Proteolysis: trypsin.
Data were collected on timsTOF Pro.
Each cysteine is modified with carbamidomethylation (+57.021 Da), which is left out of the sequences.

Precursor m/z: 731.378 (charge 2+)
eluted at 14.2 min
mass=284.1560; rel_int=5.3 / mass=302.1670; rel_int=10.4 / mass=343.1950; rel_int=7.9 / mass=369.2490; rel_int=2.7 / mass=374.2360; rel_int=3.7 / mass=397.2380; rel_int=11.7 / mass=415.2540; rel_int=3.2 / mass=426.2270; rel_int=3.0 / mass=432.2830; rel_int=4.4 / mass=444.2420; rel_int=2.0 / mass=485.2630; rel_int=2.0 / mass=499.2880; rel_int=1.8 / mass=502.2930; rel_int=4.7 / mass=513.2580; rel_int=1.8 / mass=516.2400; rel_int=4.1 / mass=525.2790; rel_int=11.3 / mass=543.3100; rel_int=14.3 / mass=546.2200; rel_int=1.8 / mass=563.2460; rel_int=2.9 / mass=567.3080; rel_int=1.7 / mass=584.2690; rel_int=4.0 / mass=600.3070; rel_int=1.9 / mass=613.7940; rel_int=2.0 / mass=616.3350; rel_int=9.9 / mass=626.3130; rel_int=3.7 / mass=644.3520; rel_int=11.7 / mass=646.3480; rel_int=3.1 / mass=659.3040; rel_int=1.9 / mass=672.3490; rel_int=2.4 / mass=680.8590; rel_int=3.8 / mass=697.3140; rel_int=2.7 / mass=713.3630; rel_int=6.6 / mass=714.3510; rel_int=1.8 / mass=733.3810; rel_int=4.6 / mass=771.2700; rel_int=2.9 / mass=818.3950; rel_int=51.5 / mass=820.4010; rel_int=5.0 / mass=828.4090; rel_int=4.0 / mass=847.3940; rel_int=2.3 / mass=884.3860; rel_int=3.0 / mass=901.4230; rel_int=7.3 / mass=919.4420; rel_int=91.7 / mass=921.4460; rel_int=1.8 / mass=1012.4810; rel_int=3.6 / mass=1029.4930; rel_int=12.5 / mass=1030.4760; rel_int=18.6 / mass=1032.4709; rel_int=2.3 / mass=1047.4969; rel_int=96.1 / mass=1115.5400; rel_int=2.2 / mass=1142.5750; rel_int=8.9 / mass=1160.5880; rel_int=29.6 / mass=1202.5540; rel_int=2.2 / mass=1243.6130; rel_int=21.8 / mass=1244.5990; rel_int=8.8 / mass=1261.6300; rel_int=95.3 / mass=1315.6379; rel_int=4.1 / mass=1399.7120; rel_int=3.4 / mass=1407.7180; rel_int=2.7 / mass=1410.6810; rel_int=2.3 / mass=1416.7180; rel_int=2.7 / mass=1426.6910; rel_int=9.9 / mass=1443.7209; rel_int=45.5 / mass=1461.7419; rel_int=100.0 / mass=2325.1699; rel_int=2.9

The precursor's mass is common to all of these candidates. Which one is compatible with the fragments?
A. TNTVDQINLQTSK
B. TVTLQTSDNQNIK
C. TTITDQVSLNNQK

(B)

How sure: high
Ion assignments: 284.1560 [b3-H2O], 302.1670 [b3], 343.1950 [int(TLQ)], 374.2360 [y3], 397.2380 [b4-H2O], 415.2540 [b4], 444.2420 [int(TLQT)], 485.2630 [y4-NH3], 502.2930 [y4], 543.3100 [b5], 616.3350 [y5], 644.3520 [b6], 680.8590 [y12²⁺], 818.3950 [y7], 828.4090 [b8-H2O], 901.4230 [y8-H2O], 919.4420 [y8], 1029.4930 [y9-H2O], 1030.4760 [y9-NH3], 1047.4969 [y9], 1142.5750 [y10-H2O], 1160.5880 [y10], 1202.5540 [b11], 1243.6130 [y11-H2O], 1244.5990 [y11-NH3], 1261.6300 [y11], 1315.6379 [b12], 1461.7419 [precursor]